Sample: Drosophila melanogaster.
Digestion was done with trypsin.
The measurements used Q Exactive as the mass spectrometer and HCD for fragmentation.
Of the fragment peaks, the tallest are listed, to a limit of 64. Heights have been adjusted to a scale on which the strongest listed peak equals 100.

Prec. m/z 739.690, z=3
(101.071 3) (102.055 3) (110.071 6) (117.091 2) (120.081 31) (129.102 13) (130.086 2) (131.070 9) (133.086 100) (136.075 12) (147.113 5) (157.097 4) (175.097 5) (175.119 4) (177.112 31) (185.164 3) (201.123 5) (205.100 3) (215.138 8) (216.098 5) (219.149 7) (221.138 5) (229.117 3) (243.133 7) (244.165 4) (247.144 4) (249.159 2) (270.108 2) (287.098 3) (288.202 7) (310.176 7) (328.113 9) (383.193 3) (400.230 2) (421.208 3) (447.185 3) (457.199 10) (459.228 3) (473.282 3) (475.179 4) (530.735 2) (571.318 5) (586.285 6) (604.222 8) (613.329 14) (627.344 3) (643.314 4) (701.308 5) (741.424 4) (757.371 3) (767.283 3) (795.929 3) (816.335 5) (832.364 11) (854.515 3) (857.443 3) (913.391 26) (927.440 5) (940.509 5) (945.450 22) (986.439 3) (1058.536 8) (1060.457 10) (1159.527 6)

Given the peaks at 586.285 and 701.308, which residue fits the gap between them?
The residue mass of aspartate (D) is 115.027, which matches the gap of 115.023.

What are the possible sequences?
TSGKVEDDLIVFPDDFEYK
Chance of being right: 0.99

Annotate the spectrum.
102.055 E immonium
120.081 F immonium
129.102 y1-18
130.086 y1-17
136.075 Y immonium
147.113 y1
310.176 y2
328.113 internal PDD
421.208 y3-18
457.199 y7^2+
475.179 internal FPDD
530.735 y8^2+
586.285 y4
604.222 internal PDDFE
701.308 y5
767.283 internal PDDFEY
816.335 y6
832.364 b8
913.391 y7
927.440 b9-18
945.450 b9
1058.536 b10
1060.457 y8
1159.527 y9

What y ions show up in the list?
y1, y2, y4, y5, y6, y7, y8 and y9.